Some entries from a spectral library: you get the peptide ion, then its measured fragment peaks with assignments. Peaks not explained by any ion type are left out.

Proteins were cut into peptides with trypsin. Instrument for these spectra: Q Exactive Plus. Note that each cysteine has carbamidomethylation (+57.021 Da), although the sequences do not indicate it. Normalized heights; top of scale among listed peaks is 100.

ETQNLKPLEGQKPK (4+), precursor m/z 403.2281
129.102 (100) [y1-H2O]
130.086 (8) [y1-NH3]
147.113 (13) [y1]
213.087 (20) [b2-H2O]
226.154 (10) [y2-H2O]
244.165 (22) [y2]
279.173 (14) [y5(2+)]
299.511 (6) [y8(3+)]
334.689 (7) [y6-H2O(2+)]
340.184 (6) [internal PLE]
342.208 (4) [y9(3+)]
372.259 (10) [y3]
400.239 (5) [y7(2+)]
417.919 (8) [y11(3+)]
439.758 (8) [y8-H2O(2+)]
440.255 (8) [y8-NH3(2+)]
448.763 (68) [y8(2+)]
455.189 (4) [b4-H2O]
500.318 (4) [y4]
512.812 (17) [y9(2+)]
540.317 (4) [y5-NH3]
557.342 (34) [y5]
569.352 (7) [y10(2+)]
626.374 (5) [y11(2+)]
626.875 (5) [y11(2+) isotope]
653.362 (6) [internal PLEGQK]
668.372 (9) [y6-H2O]
681.892 (5) [y12-NH3(2+)]
686.383 (31) [y6]
799.465 (12) [y7]
896.520 (15) [y8]
Confidence: high, 99%